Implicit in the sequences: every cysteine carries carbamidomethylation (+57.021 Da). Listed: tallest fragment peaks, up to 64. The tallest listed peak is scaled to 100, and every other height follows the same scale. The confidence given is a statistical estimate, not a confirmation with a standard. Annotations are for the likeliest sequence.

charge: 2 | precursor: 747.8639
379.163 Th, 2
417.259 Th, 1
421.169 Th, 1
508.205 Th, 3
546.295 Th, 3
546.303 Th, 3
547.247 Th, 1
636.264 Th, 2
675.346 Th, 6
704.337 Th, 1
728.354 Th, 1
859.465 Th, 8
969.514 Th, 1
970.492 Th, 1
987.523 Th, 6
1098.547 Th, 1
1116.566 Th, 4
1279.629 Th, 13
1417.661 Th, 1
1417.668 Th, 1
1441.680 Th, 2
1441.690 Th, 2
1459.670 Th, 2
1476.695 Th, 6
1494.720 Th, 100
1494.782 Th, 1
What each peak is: 379.163: b3, 417.259: y3, 421.169: internal QYE, 508.205: b4, 546.303: y4, 636.264: b5, 675.346: y5, 859.465: y7, 969.514: y8-H2O, 970.492: y8-NH3, 987.523: y8, 1098.547: y9-H2O, 1116.566: y9, 1279.629: y10, 1494.720: parent
Best match: SQYEQLAEQ(+0.98)NRK - 95%
Chemical formula: C62H99N19O24
Monoisotopic mass: 1493.7110 Da
Matched intensity: 87%
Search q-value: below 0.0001
Organism: Homo sapiens
Neutral mass: 1493.713 Da
Residues whose order the peaks leave open: S1-Q2, L6-A7, N10-K12

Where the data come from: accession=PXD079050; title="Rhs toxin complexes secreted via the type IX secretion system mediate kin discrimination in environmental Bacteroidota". The sample was sourced from Chryseobacterium nematophagum. Experimental condition: material: culture supernatant (secreted proteins); genotype: wild type; time: overnight culture; extract: TCA precipitation. Enzymatic digestion was performed using trypsin. Analysis was carried out on timsTOF HT.